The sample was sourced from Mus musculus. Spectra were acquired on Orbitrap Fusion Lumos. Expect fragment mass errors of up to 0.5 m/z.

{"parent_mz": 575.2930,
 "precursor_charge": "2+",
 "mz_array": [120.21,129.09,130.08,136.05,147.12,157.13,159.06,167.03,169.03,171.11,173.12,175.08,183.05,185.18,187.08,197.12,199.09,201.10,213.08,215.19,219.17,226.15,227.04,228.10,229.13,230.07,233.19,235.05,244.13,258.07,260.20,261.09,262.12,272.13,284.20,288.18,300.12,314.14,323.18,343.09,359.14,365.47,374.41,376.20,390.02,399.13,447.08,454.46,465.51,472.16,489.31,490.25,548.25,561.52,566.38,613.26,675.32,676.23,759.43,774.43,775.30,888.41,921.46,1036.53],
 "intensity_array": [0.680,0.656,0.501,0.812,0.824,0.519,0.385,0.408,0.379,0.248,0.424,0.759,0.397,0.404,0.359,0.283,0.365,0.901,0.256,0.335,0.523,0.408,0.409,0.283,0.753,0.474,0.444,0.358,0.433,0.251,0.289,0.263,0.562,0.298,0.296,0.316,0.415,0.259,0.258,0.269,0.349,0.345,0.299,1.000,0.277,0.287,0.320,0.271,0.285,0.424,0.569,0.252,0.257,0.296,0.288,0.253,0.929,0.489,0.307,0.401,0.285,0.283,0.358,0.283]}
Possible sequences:
1. IDFVGELNDK (confidence 90%)
Modified residues: none; Mass error: +0.1 ppm; Matched intensity: 35%; Precursor neutral mass: 1148.571 Da; Residues the ladder does not order: G5-E6, L7-N8
Fragment ions:
F immonium 120.21
y1-18 129.09
y1 147.12
a2 201.10
b2 229.13
y2 262.12
y3 or b3 376.20
y4 489.31
y4 M+1 490.25
precursor-18^2+ 566.38
y6 675.32
y6 M+1 676.23
y7 774.43
b8 888.41
y8 921.46
y9 1036.53